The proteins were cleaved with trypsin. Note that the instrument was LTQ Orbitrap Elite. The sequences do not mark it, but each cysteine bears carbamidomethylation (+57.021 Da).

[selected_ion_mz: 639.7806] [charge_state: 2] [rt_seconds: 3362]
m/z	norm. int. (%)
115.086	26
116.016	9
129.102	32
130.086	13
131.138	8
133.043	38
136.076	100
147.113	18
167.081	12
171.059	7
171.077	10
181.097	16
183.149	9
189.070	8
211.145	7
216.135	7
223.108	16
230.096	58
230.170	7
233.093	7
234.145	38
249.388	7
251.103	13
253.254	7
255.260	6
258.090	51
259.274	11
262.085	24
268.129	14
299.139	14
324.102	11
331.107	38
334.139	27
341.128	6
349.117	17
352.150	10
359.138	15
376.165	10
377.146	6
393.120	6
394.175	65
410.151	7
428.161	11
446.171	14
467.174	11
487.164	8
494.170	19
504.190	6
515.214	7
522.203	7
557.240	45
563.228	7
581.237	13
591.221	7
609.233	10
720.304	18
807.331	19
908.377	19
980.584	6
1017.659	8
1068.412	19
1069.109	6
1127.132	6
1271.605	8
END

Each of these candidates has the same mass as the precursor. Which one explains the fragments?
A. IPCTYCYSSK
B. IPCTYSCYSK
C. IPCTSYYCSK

Option C. Compare the matched b and y ions: 6 for A, 7 for B and 9 for C.

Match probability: 0.99
Peak annotations:
129.102: y1-18
130.086: y1-17
133.043: imm. C(cam)
136.076: imm. Y
147.113: y1
183.149: a2
211.145: b2
216.135: y2-18
234.145: y2
331.107: internal CTS-18
334.139: internal TSY-18
341.128: internal PCT-18
349.117: internal CTS
352.150: internal TSY
359.138: internal PCT
376.165: y3-18
377.146: y3-17
394.175: y3
446.171: internal PCTS
487.164: internal YYC
515.214: internal TSYY
557.240: y4
609.233: internal PCTSY
720.304: y5
807.331: y6
908.377: y7
1068.412: y8